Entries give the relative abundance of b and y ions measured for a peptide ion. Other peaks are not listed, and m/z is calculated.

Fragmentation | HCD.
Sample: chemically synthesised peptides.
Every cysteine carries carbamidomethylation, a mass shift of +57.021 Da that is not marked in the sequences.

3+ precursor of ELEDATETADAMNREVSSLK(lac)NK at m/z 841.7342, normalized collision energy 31
147.1128 : 15.2 = y(1)
243.1339 : 93.4 = b(2)
261.1557 : 74.7 = y(2)
372.1765 : 20.6 = b(3)
461.2718 : 43.7 = y(3)
487.2035 : 12.5 = b(4)
558.2406 : 8.7 = b(5)
574.3559 : 23.0 = y(4)
623.8411 : 7.8 = y(10)++
659.2883 : 2.6 = b(6)
661.3879 : 22.4 = y(5)
689.3614 : 10.1 = y(11)++
724.8799 : 61.4 = y(12)++
748.4199 : 32.5 = y(6)
782.3934 : 23.8 = y(13)++
788.3309 : 2.6 = b(7)
817.9120 : 27.1 = y(14)++
847.4883 : 9.5 = y(7)
868.4358 : 96.6 = y(15)++
889.3785 : 0.7 = b(8)
932.9571 : 83.0 = y(16)++
976.5309 : 8.7 = y(8)
983.4810 : 100.0 = y(17)++
1018.9995 : 45.8 = y(18)++
1075.4426 : 2.7 = b(10)
1076.5129 : 98.5 = y(19)++
1132.0233 : 10.4 = b(20)++
1132.6321 : 1.1 = y(9)
1141.0343 : 62.7 = y(20)++
1197.5763 : 2.1 = y(21)++
1246.6750 : 6.6 = y(10)
1277.5201 : 0.6 = b(12)
1377.7155 : 4.4 = y(11)
1563.7795 : 2.1 = y(13)
1634.8167 : 2.4 = y(14)
1735.8644 : 1.1 = y(15)

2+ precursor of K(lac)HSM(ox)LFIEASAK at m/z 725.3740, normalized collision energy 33
147.1128 : 17.0 = y(1)
218.1499 : 14.2 = y(2)
305.1819 : 17.5 = y(3)
338.1823 : 100.0 = b(2)
376.2191 : 18.6 = y(4)
416.7047 : 2.9 = b(6)++
425.2143 : 9.5 = b(3)
473.2468 : 3.5 = b(7)++
505.2617 : 13.1 = y(5)
537.7681 : 4.0 = b(8)++
572.2497 : 4.3 = b(4)
573.2866 : 2.0 = b(9)++
616.8026 : 4.0 = b(10)++
618.3457 : 6.4 = y(6)
625.3159 : 22.5 = y(11)++
685.3338 : 10.0 = b(5)
765.4141 : 10.9 = y(7)
832.4022 : 18.0 = b(6)
878.4982 : 7.3 = y(8)
945.4863 : 10.7 = b(7)
1025.5336 : 5.3 = y(9)
1074.5288 : 7.6 = b(8)
1112.5657 : 27.2 = y(10)
1145.5659 : 3.5 = b(9)
1232.5980 : 3.4 = b(10)
1249.6245 : 2.5 = y(11)

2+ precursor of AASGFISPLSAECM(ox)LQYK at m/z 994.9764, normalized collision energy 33
143.0815 : 25.3 = b(2)
147.1128 : 33.5 = y(1)
230.1135 : 28.9 = b(3)
287.1350 : 29.4 = b(4)
310.1761 : 39.3 = y(2)
434.2034 : 100.0 = b(5)
551.3188 : 25.0 = y(4)

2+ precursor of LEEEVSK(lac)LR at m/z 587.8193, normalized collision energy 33
175.1190 : 8.5 = y(1)
243.1339 : 100.0 = b(2)
288.2030 : 4.1 = y(2)
337.7134 : 2.9 = y(5)++
372.1765 : 26.5 = b(3)
466.7560 : 7.3 = y(7)++
501.2191 : 22.8 = b(4)
531.2773 : 9.2 = y(8)++
674.4196 : 48.1 = y(5)
803.4622 : 33.0 = y(6)
932.5048 : 85.9 = y(7)
1061.5474 : 33.8 = y(8)

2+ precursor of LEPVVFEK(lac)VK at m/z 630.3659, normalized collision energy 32
147.1128 : 26.1 = y(1)
243.1339 : 79.0 = b(2)
246.1812 : 3.7 = y(2)
361.7078 : 0.7 = y(5)++
411.2420 : 5.2 = y(6)++
439.2551 : 15.2 = b(4)
446.2973 : 15.9 = y(3)
509.3026 : 71.3 = y(8)++
538.3235 : 0.5 = b(5)
575.3399 : 16.0 = y(4)
722.4083 : 58.7 = y(5)
821.4767 : 100.0 = y(6)
920.5452 : 22.7 = y(7)
1014.5506 : 1.3 = b(8)
1017.5979 : 57.0 = y(8)
1146.6405 : 0.4 = y(9)

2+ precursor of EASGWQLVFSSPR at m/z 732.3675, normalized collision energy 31
201.0870 : 74.2 = b(2)
272.1717 : 14.8 = y(2)
288.1190 : 4.0 = b(3)
345.1405 : 6.6 = b(4)
359.2037 : 29.0 = y(3)
403.2320 : 4.7 = y(7)++
446.2358 : 50.3 = y(4)
531.2198 : 5.1 = b(5)
588.8116 : 1.6 = y(10)++
593.3042 : 95.1 = y(5)
659.2784 : 8.1 = b(6)
692.3726 : 72.9 = y(6)
772.3624 : 1.1 = b(7)
805.4567 : 84.6 = y(7)
871.4308 : 8.4 = b(8)
933.5153 : 100.0 = y(8)
1119.5946 : 18.6 = y(9)
1176.6160 : 16.3 = y(10)
1192.5634 : 4.0 = b(11)
1263.6481 : 22.8 = y(11)
1334.6852 : 2.6 = y(12)

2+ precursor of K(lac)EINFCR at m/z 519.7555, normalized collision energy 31
175.1190 : 39.3 = y(1)
279.1501 : 0.6 = b(4)++
330.1660 : 100.0 = b(2)
355.1761 : 0.1 = y(5)++
432.6996 : 1.1 = b(6)++
443.2500 : 27.0 = b(3)
557.2930 : 3.5 = b(4)
704.3614 : 3.0 = b(5)

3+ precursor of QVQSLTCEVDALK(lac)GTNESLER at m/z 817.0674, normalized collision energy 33
175.1190 : 16.2 = y(1)
228.1343 : 5.0 = b(2)
304.1616 : 5.2 = y(2)
356.1928 : 3.3 = b(3)
417.2456 : 3.4 = y(3)
443.2249 : 1.5 = b(4)
504.2776 : 13.6 = y(4)
553.2778 : 4.9 = y(9)++
556.3090 : 4.7 = b(5)
633.3203 : 6.0 = y(5)
657.3566 : 4.1 = b(6)
747.3632 : 9.3 = y(6)
848.4108 : 14.9 = y(7)
905.4323 : 100.0 = y(8)
946.4299 : 1.5 = b(8)
1003.9886 : 1.5 = y(17)++
1105.5483 : 45.4 = y(9)
1160.5253 : 2.9 = b(10)
1218.6324 : 12.6 = y(10)
1289.6696 : 5.5 = y(11)
1404.6965 : 10.4 = y(12)
1503.7649 : 2.5 = y(13)

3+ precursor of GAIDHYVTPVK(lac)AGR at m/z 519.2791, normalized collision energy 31
129.0659 : 10.0 = b(2)
175.1190 : 65.0 = y(1)
252.1505 : 1.4 = y(4)++
303.1775 : 44.8 = y(3)
350.2110 : 64.3 = y(6)++
357.1768 : 27.3 = b(4)
400.7349 : 4.4 = y(7)++
494.2358 : 17.0 = b(5)
503.2936 : 100.0 = y(4)
527.2719 : 3.4 = b(10)++
602.3621 : 16.9 = y(5)
657.2991 : 26.6 = b(6)
699.4148 : 85.0 = y(6)
756.3675 : 9.4 = b(7)
800.4625 : 4.9 = y(7)
857.4152 : 9.5 = b(8)
899.5309 : 0.9 = y(8)
1053.5364 : 1.4 = b(10)
1062.5942 : 4.6 = y(9)

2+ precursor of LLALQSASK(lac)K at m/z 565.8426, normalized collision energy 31
147.1128 : 78.1 = y(1)
227.1754 : 100.0 = b(2)
298.2125 : 27.9 = b(3)
347.2289 : 10.5 = y(2)
411.2966 : 2.9 = b(4)
417.2400 : 2.2 = y(7)++
434.2609 : 10.8 = y(3)
505.2980 : 6.9 = y(4)
509.3006 : 5.0 = y(9)++
539.3552 : 4.0 = b(5)
592.3301 : 54.9 = y(5)
720.3887 : 48.6 = y(6)
784.4564 : 10.3 = b(8)
833.4727 : 20.6 = y(7)
904.5098 : 72.6 = y(8)
984.5724 : 3.2 = b(9)
1017.5939 : 0.7 = y(9)